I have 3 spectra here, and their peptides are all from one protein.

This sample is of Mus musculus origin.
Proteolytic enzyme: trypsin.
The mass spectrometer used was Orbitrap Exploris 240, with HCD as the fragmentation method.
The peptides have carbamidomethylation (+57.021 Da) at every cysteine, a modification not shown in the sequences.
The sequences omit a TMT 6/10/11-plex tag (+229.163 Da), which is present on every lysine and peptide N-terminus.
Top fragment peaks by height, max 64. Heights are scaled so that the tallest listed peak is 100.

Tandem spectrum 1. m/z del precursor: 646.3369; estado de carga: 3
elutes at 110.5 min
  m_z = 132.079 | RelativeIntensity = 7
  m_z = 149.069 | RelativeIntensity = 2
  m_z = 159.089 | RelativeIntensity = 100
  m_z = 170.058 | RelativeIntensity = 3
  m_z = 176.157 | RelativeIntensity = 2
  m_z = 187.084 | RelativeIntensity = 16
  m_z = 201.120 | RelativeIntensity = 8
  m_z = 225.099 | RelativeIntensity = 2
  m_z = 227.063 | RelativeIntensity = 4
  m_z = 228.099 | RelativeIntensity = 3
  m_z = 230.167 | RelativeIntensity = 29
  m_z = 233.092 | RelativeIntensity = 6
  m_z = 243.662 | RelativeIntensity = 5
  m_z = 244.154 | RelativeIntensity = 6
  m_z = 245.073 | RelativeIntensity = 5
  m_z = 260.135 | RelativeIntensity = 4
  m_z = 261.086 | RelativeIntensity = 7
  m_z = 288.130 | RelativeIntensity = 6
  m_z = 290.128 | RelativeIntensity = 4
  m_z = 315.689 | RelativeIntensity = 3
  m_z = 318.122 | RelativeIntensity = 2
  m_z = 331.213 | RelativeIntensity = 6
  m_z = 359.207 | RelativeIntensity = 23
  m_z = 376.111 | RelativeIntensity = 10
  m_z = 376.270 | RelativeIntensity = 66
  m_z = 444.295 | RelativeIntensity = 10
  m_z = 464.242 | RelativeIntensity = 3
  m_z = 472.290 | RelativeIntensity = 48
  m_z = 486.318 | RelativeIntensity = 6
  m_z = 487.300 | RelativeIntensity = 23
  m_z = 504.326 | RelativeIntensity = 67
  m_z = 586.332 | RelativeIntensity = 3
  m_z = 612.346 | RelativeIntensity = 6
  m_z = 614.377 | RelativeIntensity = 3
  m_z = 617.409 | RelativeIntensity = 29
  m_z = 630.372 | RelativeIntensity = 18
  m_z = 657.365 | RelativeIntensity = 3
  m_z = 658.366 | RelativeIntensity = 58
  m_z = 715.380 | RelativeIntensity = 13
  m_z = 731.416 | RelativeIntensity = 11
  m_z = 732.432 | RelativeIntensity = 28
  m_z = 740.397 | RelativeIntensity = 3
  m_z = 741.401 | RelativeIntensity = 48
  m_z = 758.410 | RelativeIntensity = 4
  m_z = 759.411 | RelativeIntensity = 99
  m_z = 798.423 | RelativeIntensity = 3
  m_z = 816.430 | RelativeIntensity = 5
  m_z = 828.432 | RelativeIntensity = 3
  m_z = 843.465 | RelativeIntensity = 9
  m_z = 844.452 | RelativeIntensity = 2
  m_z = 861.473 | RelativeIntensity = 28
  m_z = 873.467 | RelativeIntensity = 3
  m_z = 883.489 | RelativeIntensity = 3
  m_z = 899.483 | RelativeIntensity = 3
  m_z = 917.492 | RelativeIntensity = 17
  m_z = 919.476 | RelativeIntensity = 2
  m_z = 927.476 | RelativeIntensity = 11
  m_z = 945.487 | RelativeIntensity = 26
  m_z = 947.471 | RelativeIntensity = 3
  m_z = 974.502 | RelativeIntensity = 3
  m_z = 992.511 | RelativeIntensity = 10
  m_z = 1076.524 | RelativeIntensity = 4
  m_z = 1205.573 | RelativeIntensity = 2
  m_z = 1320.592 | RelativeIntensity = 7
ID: ELWTWMEDLQK (prob. 99%)
Peaks accounted for: [(159.089, "imm W"), (227.063, "internal ED-H2O"), (230.167, "intact tag"), (233.092, "internal ME-CO"), (244.154, "y2-NH3^2"), (245.073, "internal ED"), (260.135, "internal WT-CO"), (261.086, "internal ME"), (288.130, "internal WT"), (290.128, "internal WM-CO"), (318.122, "internal WM"), (331.213, "a1"), (359.207, "b1"), (376.111, "internal MED"), (376.270, "y1"), (444.295, "a2"), (472.290, "b2"), (486.318, "y2-H2O"), (487.300, "y2-NH3"), (504.326, "y2"), (617.409, "y3"), (630.372, "a3"), (658.366, "b3"), (731.416, "a4"), (732.432, "y4"), (741.401, "b4-H2O"), (759.411, "b4"), (843.465, "y5-H2O"), (844.452, "y5-NH3"), (861.473, "y5"), (917.492, "a5"), (927.476, "b5-H2O"), (945.487, "b5"), (974.502, "y6-H2O"), (992.511, "y6"), (1076.524, "b6"), (1205.573, "b7"), (1320.592, "b8")]

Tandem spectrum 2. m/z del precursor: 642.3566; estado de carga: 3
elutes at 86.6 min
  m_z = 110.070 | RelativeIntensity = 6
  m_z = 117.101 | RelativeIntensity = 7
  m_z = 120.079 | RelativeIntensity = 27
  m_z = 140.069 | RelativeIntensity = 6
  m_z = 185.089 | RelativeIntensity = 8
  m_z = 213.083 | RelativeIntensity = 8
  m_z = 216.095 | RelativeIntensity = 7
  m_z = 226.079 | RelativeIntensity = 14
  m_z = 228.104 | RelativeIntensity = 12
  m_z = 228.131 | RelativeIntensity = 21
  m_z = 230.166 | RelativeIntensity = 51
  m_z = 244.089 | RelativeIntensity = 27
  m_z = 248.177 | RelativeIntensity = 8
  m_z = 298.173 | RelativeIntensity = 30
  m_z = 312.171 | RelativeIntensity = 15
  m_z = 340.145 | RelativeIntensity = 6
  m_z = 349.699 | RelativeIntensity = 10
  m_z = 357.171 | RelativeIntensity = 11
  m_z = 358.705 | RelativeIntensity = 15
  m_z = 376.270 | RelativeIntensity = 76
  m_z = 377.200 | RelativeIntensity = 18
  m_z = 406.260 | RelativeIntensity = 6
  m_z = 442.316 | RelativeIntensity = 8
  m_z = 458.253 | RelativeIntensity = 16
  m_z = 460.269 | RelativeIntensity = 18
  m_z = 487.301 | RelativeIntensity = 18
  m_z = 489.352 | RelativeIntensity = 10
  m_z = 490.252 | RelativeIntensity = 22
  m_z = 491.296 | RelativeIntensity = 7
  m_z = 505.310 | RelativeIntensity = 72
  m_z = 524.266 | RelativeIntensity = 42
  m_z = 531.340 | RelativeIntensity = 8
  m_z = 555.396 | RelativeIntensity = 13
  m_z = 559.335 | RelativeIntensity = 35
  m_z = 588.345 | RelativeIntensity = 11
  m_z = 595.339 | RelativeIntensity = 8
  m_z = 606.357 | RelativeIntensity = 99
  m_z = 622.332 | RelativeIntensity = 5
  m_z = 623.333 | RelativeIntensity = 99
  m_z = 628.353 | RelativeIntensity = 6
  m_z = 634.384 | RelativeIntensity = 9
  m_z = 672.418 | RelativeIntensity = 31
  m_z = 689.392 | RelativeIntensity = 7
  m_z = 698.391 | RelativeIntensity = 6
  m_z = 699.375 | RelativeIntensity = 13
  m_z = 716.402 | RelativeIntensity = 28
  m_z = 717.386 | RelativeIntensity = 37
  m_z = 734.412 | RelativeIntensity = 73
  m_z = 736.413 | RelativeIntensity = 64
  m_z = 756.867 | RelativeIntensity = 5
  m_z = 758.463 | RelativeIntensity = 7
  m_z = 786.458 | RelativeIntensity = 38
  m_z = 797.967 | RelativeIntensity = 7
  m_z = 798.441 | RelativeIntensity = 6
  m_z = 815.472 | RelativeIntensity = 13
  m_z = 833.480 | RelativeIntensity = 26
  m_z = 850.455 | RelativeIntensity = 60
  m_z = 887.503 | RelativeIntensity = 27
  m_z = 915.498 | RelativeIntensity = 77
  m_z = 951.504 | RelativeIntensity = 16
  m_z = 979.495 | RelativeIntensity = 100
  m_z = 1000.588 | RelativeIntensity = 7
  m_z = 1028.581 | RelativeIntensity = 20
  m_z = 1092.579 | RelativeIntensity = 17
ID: M[+15.9949]FVLNELVQTEK (prob. 99%)
Peaks accounted for: [(120.079, "imm F"), (216.095, "internal NE-CO"), (226.079, "internal NE-H2O"), (228.131, "internal LN"), (230.166, "intact tag"), (244.089, "internal NE"), (357.171, "internal LNE"), (358.705, "y4-H2O^2"), (376.270, "y1"), (377.200, "b1"), (460.269, "b2-CH4SO"), (487.301, "y2-H2O"), (505.310, "y2"), (524.266, "b2"), (559.335, "b3-CH4SO"), (588.345, "y3-H2O"), (595.339, "a3"), (606.357, "y3"), (623.333, "b3"), (672.418, "b4-CH4SO"), (716.402, "y4-H2O"), (717.386, "y4-NH3"), (734.412, "y4"), (736.413, "b4"), (786.458, "b5-CH4SO"), (815.472, "y5-H2O"), (833.480, "y5"), (850.455, "b5"), (915.498, "b6-CH4SO"), (951.504, "a6"), (979.495, "b6"), (1028.581, "b7-CH4SO"), (1092.579, "b7")]

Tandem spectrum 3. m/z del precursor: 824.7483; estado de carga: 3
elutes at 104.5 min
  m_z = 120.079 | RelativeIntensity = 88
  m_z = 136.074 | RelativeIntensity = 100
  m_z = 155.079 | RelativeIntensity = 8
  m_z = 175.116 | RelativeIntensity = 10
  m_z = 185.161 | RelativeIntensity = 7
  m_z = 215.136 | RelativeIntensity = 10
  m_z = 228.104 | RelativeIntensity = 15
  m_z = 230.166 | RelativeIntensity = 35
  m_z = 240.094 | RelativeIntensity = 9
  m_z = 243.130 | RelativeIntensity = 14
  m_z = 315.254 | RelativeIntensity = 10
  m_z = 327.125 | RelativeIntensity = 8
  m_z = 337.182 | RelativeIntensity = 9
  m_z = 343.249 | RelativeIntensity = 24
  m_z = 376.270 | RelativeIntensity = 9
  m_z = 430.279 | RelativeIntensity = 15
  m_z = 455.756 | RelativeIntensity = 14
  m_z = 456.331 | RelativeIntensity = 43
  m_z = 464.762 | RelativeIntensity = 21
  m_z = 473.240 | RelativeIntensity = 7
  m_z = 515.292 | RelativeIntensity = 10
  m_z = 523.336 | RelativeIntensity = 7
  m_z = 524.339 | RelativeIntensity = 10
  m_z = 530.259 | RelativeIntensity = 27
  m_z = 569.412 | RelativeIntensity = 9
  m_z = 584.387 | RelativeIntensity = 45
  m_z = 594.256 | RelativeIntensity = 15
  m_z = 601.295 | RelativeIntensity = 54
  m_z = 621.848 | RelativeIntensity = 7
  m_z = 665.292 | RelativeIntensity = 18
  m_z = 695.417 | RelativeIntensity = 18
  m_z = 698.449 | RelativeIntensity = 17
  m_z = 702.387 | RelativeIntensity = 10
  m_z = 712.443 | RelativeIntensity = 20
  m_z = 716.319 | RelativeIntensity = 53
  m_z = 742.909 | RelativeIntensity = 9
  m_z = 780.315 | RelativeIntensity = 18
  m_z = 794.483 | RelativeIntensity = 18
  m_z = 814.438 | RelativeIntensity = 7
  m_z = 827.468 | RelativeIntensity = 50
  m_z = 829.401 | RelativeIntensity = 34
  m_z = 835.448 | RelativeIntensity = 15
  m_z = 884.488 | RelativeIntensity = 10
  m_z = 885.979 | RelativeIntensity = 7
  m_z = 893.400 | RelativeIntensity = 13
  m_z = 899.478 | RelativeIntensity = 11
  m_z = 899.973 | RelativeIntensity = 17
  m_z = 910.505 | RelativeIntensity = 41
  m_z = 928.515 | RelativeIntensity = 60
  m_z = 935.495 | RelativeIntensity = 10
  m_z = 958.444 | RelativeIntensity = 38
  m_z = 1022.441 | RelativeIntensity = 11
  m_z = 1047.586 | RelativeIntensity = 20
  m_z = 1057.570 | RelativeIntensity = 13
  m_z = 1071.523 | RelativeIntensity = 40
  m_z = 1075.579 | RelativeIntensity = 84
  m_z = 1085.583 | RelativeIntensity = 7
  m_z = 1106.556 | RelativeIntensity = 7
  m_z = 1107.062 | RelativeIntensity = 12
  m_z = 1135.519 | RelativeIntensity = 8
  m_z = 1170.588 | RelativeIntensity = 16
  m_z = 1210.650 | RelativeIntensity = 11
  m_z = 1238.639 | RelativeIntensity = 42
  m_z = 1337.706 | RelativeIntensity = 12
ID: LLQQDTFYVIELDAGM[+15.9949]QSR (prob. 99%)
Peaks accounted for: [(120.079, "imm F"), (136.074, "imm Y"), (175.116, "y1"), (215.136, "internal IE-CO"), (230.166, "intact tag"), (243.130, "internal IE"), (315.254, "a1"), (343.249, "b1"), (456.331, "b2"), (473.240, "y4-CH4SO"), (530.259, "y5-CH4SO"), (584.387, "b3"), (594.256, "y5"), (601.295, "y6-CH4SO"), (665.292, "y6"), (695.417, "b4-NH3"), (712.443, "b4"), (716.319, "y7-CH4SO"), (780.315, "y7"), (827.468, "b5"), (829.401, "y8-CH4SO"), (893.400, "y8"), (910.505, "b6-H2O"), (928.515, "b6"), (958.444, "y9-CH4SO"), (1022.441, "y9"), (1047.586, "a7"), (1057.570, "b7-H2O"), (1071.523, "y10-CH4SO"), (1075.579, "b7"), (1135.519, "y10"), (1170.588, "y11-CH4SO"), (1210.650, "a8"), (1238.639, "b8"), (1337.706, "b9")]

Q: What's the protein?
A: Kalirin (Kalrn, A2CG49).